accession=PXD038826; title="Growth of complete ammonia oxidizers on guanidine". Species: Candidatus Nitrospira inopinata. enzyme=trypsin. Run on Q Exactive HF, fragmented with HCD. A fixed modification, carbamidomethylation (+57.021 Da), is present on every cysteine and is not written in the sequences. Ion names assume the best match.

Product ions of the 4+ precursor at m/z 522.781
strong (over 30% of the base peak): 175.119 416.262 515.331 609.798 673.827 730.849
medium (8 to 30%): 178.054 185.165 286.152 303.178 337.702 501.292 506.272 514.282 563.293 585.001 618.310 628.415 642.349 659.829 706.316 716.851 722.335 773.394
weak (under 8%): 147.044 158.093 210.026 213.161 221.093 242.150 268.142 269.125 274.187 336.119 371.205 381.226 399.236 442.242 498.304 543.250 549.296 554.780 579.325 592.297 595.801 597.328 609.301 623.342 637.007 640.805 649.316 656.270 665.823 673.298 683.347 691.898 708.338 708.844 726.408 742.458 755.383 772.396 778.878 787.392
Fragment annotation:
y1-NH3	158.093
y1	175.119
int(IV-CO)	185.165
int(IV)	213.161
b2	221.093
int(LQ)	242.150
y2-NH3	286.152
y2	303.178
b3	336.119
int(DVR)	371.205
y3-NH3	399.236
y3	416.262
y4-NH3	498.304
y4	515.331
y15³⁺	585.001
b11²⁺	609.798
y16³⁺	623.342
y5	628.415
y17³⁺	642.349
b12²⁺	673.827
y12²⁺	691.898
b6	706.316
b13-NH3²⁺	722.335
b13²⁺	730.849
y6	742.458
b14-NH3²⁺	778.878
b14²⁺	787.392
Likeliest peptide: YGDVRN(+0.98)GRGLEQNIVLQR
Chance of being right: 0.98
Modifications: deamidation on N6; Share of listed intensity explained: 65%; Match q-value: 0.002; Source protein: Uncharacterized protein (NITINOP_0409, A0A0S4KPX6); Species: Candidatus Nitrospira